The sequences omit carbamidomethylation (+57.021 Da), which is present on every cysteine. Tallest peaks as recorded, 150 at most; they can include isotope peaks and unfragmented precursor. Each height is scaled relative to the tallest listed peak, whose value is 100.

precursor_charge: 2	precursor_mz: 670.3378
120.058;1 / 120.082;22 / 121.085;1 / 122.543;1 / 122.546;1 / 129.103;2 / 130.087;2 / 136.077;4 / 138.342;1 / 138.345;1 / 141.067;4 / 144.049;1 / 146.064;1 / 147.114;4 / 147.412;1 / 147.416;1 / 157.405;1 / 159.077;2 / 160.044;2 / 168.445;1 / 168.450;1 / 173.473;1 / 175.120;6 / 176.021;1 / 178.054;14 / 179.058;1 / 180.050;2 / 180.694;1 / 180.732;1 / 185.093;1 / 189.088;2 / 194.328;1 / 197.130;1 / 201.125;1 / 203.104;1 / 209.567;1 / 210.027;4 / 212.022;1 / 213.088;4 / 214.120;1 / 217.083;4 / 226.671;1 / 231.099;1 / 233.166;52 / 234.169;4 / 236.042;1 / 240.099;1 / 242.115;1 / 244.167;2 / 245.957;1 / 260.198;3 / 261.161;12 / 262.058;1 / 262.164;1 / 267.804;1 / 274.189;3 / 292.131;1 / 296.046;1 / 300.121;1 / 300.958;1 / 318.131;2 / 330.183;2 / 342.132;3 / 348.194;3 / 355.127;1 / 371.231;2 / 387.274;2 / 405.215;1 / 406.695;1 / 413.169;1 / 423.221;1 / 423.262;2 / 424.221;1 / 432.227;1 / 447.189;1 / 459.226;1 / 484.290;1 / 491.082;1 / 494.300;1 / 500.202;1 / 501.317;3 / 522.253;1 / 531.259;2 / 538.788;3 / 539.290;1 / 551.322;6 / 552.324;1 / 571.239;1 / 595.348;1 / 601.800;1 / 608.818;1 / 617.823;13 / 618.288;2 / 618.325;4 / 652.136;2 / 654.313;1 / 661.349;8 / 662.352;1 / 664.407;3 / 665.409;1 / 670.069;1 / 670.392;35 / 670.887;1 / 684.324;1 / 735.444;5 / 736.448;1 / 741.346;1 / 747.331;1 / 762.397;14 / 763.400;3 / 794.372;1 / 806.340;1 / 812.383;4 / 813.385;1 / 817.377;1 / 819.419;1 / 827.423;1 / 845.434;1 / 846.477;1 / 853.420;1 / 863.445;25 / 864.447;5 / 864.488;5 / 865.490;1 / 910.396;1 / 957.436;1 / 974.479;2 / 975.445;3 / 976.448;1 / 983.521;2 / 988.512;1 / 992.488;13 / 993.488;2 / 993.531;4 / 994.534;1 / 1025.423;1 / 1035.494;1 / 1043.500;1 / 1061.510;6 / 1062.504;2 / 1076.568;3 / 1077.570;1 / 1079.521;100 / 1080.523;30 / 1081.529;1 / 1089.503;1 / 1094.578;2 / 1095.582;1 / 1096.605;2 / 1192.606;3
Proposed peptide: FISETTCNLVR
P(correct): 99%
Alternative assignments: none
Molecular formula: C57H94N16O19S
Precursor error: +0.6 ppm
Matched intensity: 61%
Taxon: Kuenenia stuttgartiensis
Residues whose order the peaks leave open: none
Ions assigned:
mz,ion
175.12,y1
274.19,y2
387.27,y3
501.32,y4
661.35,y5
762.40,y6
863.45,y7
432.23,y7^2
992.49,y8
1079.52,y9
1192.61,y10
261.16,b2
348.19,b3
484.29,y4-17
845.43,y7-18
423.22,y7-18^2
974.48,y8-18
1061.51,y9-18
531.26,y9-18^2
330.18,b3-18
459.23,b4-18
233.17,a2
185.09,int TT-18
189.09,int SE-28
201.13,int IS
203.10,int TT
213.09,int ET-18
217.08,int SE
231.10,int ET
300.12,int SET-18
318.13,int SET
120.08,imm. F
121.09,imm. F M+1
234.17,a2 M+1
262.16,b2 M+1
662.35,y5 M+1
763.40,y6 M+1
864.45,y7 M+1
993.49,y8 M+1
1080.52,y9 M+1
1081.53,y9 M+2

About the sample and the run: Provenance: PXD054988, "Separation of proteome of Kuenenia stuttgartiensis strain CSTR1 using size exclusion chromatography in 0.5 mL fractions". The sample comes from Candidatus Kuenenia stuttgartensis. Conditions of this sample: run type: fraction series; strain: CSTR1; material: cell extract; extract: size exclusion fraction F4 (0.5 mL); fraction: F4. The digesting enzyme was trypsin. Spectra were recorded on Orbitrap Fusion using HCD fragmentation.